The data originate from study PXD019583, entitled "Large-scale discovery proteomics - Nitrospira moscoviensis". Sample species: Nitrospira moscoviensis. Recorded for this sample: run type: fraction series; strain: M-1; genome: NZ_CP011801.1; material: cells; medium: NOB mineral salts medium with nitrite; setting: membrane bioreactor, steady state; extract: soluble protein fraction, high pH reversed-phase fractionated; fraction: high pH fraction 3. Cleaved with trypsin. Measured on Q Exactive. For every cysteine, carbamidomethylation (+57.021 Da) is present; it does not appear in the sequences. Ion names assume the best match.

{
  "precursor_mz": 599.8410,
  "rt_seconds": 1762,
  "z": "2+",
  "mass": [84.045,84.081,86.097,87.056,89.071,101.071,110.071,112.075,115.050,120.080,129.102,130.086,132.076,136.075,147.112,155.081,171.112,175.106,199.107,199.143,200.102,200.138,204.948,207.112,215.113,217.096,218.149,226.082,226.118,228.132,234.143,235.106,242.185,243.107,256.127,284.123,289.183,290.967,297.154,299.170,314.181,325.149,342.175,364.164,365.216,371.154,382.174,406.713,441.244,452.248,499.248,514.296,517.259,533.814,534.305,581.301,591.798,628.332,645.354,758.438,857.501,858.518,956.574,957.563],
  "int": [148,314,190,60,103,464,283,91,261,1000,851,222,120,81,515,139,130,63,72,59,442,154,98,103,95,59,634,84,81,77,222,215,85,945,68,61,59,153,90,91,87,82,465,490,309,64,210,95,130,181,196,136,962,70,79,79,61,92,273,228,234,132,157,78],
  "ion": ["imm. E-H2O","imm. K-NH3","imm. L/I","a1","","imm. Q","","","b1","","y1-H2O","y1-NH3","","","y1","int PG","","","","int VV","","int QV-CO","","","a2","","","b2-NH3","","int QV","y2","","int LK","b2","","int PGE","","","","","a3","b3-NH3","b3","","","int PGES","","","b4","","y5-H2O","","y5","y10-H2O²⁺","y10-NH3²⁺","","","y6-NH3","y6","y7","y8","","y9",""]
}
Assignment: [Carbamyl]-AQVVLKPGESK (fairly high)
PTMs: carbamylation on the N-terminus | Explained intensity: 58% | Taxon: Nitrospira moscoviensis | Observed mass: 1197.667 Da